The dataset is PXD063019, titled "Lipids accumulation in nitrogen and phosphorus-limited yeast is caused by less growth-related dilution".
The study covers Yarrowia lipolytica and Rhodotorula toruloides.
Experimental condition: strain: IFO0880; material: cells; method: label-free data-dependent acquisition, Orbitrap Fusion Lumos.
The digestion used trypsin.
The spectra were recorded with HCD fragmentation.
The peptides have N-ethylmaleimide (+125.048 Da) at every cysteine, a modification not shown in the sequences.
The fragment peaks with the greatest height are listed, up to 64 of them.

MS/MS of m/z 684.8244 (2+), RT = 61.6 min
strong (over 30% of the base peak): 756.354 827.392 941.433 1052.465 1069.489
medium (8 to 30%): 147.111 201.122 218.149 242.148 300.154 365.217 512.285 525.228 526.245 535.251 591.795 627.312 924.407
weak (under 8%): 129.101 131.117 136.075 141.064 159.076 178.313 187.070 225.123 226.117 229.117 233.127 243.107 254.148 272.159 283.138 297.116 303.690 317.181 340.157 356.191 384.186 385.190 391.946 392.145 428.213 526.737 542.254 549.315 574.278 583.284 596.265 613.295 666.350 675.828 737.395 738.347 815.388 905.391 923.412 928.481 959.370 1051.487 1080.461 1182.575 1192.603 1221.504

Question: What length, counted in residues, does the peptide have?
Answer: 12 amino acid residues.

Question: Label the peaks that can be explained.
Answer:
147.111  y1+ +K
218.149  y2+ +A
365.217  y3+ +F
512.285  y4+ +F
627.312  y5+ +D
756.354  y6+ +E
827.392  y7+ +A
941.433  y8+ +N
1069.489  y9+ +Q
535.251  y9++
1182.575  y10+ +I
591.795  y10++
187.070  b2+ +AD
300.154  b3+ +I
428.213  b4+ +Q
542.254  b5+ +N
613.295  b6+ +A
129.101  y1-H2O+
201.122  y2-NH3+
738.347  y6-H2O+
923.412  y8-H2O+
924.407  y8-NH3+
1051.487  y9-H2O+
1052.465  y9-NH3+
526.245  y9-H2O++
526.737  y9-NH3++
583.284  y10-NH3++
525.228  b5-NH3+
596.265  b6-NH3+
159.076  a2+
272.159  a3+
229.117  internal DI
242.148  internal IQ
243.107  internal QN
356.191  internal IQN
392.145  internal EDF

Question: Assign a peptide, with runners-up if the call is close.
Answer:
* ADIQNAEDFFAK: near certain